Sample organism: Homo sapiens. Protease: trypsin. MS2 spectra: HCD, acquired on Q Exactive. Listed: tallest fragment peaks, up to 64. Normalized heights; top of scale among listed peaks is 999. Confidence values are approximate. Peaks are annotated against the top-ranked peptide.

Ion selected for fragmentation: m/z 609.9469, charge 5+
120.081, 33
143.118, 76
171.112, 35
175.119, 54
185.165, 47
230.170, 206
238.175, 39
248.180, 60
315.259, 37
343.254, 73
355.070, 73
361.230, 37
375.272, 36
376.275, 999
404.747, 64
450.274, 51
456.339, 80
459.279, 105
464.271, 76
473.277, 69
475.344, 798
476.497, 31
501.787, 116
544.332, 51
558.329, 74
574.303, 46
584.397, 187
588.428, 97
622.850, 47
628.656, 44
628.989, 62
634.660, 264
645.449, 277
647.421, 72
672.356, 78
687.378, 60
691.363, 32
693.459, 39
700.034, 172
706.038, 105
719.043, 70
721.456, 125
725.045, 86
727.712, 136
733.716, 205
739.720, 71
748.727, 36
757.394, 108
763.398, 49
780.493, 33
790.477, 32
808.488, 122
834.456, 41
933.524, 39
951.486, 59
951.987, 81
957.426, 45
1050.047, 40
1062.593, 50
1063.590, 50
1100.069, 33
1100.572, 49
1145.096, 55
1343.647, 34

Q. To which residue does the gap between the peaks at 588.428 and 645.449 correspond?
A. With a residue mass of 57.021, glycine (G) matches the gap of 57.021.

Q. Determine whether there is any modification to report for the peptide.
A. Yes. Mods: a TMT 6/10/11-plex tag on the N-terminus and a TMT 6/10/11-plex tag on K23.

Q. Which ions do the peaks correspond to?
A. 376.275 y(1) | 475.344 y(2) | 238.175 y(2)^2 | 588.428 y(3) | 645.449 y(4) | 343.254 b(1) | 456.339 b(2) | 584.397 b(3) | 721.456 b(4) | 361.230 b(4)^2 | 808.488 b(5) | 404.747 b(5)^2 | 473.277 b(6)^2 | 501.787 b(7)^2 | 558.329 b(8)^2 | 622.850 b(9)^2 | 687.378 b(10)^2 | 951.486 b(14)^2 | 634.660 b(14)^3 | 672.356 b(15)^3 | 706.038 b(16)^3 | 739.720 b(17)^3 | 763.398 b(18)^3 | 790.477 b(5)-H2O | 464.271 b(6)-H2O^2 | 1050.047 b(16)-NH3^2 | 1100.069 b(17)-H2O^2 | 1100.572 b(17)-NH3^2 | 315.259 a(1) | 693.459 a(4) | 780.493 a(5) | 143.118 internal GI-CO | 171.112 internal GI | 230.170 tag ion | 951.987 b(14)^2 13C

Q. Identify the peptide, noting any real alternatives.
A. [TMT6plex]-ILQHSHGIEEERQDLTTALGLVK[TMT6plex] (confident)
Likely also present: [TMT6plex]-QTDLFVLR, charge 2, m/z 610.86; its peaks: 175.119 y(1) | 459.279 b(2) | 574.303 b(3) | 647.421 y(5) | 834.456 b(5) | 933.524 b(6)